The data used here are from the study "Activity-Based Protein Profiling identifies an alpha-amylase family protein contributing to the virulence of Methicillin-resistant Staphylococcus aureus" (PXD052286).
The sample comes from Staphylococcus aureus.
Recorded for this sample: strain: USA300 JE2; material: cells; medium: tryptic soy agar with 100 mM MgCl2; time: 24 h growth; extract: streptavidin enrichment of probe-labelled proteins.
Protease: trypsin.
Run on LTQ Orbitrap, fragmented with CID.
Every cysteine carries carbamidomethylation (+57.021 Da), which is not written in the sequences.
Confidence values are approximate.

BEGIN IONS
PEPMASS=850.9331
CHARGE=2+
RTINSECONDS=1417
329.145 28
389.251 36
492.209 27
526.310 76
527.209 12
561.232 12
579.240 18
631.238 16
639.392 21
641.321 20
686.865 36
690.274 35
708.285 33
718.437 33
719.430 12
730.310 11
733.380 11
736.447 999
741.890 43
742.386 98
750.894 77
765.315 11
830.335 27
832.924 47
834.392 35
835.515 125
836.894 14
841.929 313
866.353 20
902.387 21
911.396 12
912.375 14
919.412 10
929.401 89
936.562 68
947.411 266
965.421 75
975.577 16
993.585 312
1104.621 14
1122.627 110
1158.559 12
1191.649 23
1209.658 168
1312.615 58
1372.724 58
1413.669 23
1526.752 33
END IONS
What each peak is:
389.251	y3
526.310	y4
639.392	y5
736.447	y6
835.515	y7
936.562	y8
993.585	y9
1122.627	y10
1209.658	y11
1372.724	y12
686.865	y12 2+
750.894	y13 2+
329.145	b3
492.209	b4
579.240	b5
708.285	b6
866.353	b8
965.421	b9
1312.615	b12
1413.669	b13
1526.752	b14
718.437	y6-H2O
975.577	y9-H2O
1104.621	y10-H2O
1191.649	y11-H2O
741.890	y13-H2O 2+
742.386	y13-NH3 2+
561.232	b5-H2O
690.274	b6-H2O
947.411	b9-H2O
841.929	parent-H2O 2+
Putative peptide: AEQYSEGTVPLHTLR (near certain)
Modified residues: none; Molecular formula: C74H117N21O25; Theoretical neutral mass: 1699.8529 Da; Matched intensity: 90%; Backbone bonds with an ion: 13 of 14; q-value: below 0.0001; From protein: Small ribosomal subunit protein uS3 (rpsC, P66552)